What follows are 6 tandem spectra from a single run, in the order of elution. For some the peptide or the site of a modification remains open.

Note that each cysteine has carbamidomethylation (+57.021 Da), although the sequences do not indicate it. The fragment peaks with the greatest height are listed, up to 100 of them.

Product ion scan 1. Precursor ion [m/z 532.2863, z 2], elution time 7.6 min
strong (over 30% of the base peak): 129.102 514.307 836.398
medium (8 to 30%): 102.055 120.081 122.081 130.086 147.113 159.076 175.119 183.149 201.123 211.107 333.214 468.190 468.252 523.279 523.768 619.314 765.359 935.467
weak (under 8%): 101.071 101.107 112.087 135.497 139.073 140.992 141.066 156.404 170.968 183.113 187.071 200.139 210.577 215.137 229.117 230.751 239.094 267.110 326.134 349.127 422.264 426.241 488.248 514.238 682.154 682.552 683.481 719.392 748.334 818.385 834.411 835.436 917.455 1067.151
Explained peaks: {"101.107": "a1", "129.102": "y1-H2O", "130.086": "y1-NH3", "147.113": "y1", "333.214": "y3", "523.279": "parent-H2O(2+)", "523.768": "parent-NH3(2+)", "748.334": "y7-NH3", "765.359": "y7", "818.385": "b8", "836.398": "y8", "917.455": "b9", "935.467": "y9"}
Top candidate: KVATDTDSVK
ID confidence: highly likely
Monoisotopic mass: 1062.5557 Da | Precursor error: +2.2 ppm | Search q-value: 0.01 | Observed mass: 1062.558 Da | Stretches of unproven order: T4-D7

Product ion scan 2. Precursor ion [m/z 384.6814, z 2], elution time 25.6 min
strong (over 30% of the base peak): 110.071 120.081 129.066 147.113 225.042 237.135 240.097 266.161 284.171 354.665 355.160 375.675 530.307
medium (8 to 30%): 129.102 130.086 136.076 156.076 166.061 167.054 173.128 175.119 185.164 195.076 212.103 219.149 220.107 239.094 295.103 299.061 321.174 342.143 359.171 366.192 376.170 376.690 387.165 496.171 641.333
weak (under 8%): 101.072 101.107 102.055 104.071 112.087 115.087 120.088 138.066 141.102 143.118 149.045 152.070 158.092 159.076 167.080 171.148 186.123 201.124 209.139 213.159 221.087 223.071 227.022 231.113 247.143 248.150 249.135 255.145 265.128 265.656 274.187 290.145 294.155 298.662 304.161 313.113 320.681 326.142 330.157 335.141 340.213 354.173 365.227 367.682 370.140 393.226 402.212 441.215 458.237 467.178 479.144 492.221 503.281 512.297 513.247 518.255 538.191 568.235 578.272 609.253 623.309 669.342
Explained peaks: no ion series assigned
Top candidate: none found
Observed mass: 767.348 Da

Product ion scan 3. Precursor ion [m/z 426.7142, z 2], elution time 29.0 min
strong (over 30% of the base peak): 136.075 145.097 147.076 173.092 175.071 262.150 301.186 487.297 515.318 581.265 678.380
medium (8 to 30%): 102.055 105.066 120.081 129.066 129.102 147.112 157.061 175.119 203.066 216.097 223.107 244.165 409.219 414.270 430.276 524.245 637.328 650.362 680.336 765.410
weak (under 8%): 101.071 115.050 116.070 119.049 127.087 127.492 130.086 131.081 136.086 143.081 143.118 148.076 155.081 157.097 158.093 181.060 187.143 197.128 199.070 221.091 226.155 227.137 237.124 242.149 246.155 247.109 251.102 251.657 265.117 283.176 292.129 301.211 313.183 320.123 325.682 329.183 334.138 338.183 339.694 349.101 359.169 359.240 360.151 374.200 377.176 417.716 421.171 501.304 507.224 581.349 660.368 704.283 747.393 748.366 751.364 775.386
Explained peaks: {"136.075": "imm Y", "158.093": "y1-NH3", "175.071": "a2", "175.119": "y1", "203.066": "b2", "242.149": "int GAI", "246.155": "y2", "292.129": "int YGA", "313.183": "int GAIA", "325.682": "y6(2+)", "359.240": "y3", "430.276": "y4", "487.297": "y5", "650.362": "y6", "748.366": "y7-NH3"}
Top candidate: SDYGAIAR
ID confidence: highly likely
Monoisotopic mass: 851.4137 Da | Precursor error: +0.1 ppm | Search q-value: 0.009 | Species: Marchantia polymorpha | Observed mass: 851.414 Da | Stretches of unproven order: S1-D2
Likely interfering peptide: SSYTIGPK (2+), giving y1 147.112, y2 244.165, y3 301.186, y4 414.270, y5 515.318, y6 678.380, y7 765.410

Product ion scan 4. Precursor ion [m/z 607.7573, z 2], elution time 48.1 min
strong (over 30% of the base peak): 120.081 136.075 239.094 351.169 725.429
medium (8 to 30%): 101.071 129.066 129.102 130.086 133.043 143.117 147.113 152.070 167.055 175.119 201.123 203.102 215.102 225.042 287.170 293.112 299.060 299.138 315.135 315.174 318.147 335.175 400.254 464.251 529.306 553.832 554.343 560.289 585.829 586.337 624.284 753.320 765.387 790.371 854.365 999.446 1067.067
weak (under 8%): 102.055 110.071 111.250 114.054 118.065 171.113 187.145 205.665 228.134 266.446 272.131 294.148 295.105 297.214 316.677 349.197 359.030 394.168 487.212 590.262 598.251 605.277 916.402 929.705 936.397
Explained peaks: no ion series assigned
Top candidate: unknown
Observed mass: 1213.500 Da

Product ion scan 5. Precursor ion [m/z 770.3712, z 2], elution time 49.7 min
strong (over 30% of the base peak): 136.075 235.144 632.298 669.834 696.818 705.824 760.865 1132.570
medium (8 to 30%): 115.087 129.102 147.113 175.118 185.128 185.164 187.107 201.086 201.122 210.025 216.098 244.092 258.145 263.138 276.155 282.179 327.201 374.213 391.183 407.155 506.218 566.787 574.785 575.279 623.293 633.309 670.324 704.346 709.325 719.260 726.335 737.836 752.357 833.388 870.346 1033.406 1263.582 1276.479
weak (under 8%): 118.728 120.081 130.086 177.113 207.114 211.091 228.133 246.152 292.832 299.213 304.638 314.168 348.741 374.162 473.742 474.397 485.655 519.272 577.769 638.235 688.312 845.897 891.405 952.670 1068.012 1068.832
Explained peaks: no ion series assigned
Top candidate: not identified
Observed mass: 1538.728 Da

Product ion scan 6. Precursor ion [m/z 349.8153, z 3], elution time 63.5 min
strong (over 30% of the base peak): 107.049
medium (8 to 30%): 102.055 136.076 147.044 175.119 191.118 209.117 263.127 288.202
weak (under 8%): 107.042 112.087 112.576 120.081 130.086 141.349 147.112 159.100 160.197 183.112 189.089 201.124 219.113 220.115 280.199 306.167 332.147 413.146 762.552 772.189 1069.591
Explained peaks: no ion series assigned
Top candidate: none found
Observed mass: 1046.424 Da

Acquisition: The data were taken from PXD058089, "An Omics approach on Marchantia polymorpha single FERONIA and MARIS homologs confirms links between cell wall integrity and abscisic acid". Organism(s): Marchantia polymorpha. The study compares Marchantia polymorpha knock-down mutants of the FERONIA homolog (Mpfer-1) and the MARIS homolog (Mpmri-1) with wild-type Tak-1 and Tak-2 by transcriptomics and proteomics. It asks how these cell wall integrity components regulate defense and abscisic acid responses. The enzyme used for digestion was trypsin. Run on Q Exactive Plus, fragmented with HCD.